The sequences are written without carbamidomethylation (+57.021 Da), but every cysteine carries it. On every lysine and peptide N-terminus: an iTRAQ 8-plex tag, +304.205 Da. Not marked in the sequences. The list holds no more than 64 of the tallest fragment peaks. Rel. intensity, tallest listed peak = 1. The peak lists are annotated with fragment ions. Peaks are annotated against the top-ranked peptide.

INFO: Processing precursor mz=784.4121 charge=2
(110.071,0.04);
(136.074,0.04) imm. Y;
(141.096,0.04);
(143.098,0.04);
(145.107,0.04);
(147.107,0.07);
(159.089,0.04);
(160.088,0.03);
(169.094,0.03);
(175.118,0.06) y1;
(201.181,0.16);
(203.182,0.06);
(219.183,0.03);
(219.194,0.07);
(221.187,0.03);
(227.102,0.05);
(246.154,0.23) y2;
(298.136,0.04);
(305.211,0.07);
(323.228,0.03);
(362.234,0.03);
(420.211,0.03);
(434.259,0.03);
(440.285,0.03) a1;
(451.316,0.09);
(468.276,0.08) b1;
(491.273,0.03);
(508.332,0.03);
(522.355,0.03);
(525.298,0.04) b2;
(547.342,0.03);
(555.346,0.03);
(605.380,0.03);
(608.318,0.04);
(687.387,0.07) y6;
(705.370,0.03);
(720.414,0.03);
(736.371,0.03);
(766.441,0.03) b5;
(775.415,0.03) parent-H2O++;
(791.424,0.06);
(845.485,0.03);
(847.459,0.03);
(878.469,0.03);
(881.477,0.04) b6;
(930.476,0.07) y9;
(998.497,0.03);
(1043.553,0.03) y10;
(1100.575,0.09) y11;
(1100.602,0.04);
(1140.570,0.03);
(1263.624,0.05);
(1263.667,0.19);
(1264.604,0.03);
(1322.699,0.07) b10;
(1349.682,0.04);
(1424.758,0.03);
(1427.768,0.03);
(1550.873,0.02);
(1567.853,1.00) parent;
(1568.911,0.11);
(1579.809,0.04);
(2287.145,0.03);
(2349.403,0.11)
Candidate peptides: {"YGLGADNVLDAR": 0.99}
Modifications: only the fixed ones
Elemental formula: C61[13C]7H110N19[15N]O22
Calculated mass: 1566.8309 Da
Error: -13.5 ppm
Share of listed intensity explained: 46%
Bonds covered: 7 of 11
Stretches of unproven order: G4-A5, N7-D10

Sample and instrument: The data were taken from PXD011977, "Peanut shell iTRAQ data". Taxonomy: Arachis hypogaea. The sample: run type: fraction series; material: shell; extract: high-pH reversed-phase peptide fraction; itraq channels: mixed treatment conditions. Digested with trypsin. The instrument in this experiment was TripleTOF 5600.